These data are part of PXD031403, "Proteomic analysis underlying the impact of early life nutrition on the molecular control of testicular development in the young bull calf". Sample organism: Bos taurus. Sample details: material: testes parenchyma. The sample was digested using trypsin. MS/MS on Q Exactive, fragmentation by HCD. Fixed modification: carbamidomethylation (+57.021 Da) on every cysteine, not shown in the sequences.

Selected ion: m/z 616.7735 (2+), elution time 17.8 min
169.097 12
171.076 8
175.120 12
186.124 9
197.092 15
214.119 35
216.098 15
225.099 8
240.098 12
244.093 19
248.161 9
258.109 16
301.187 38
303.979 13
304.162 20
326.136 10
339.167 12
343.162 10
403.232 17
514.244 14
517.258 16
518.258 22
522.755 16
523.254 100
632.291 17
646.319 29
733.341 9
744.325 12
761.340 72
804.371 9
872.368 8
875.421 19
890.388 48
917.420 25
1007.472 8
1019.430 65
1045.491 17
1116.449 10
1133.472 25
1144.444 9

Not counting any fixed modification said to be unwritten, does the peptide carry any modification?
No modifications to list.

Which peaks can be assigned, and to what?
175.120 is y1 | 186.124 is a2 | 197.092 is b2-NH3 | 214.119 is b2 | 216.098 is int. NE-CO | 244.093 is int. NE | 304.162 is y2 | 326.136 is b3-NH3 | 343.162 is b3 | 403.232 is y3 | 518.258 is y4 | 646.319 is y5 | 744.325 is y6-NH3 | 761.340 is y6 | 890.388 is y7 | 1019.430 is y8 | 1116.449 is y9-NH3 | 1133.472 is y9

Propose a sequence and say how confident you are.
VNEEDQDVER (99%)

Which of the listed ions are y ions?
y1, y2, y3, y4, y5, y6, y7, y8 and y9.

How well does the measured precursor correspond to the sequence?
The calculated m/z comes out at 616.7731, for an error of +0.6 ppm.

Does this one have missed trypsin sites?
No, none.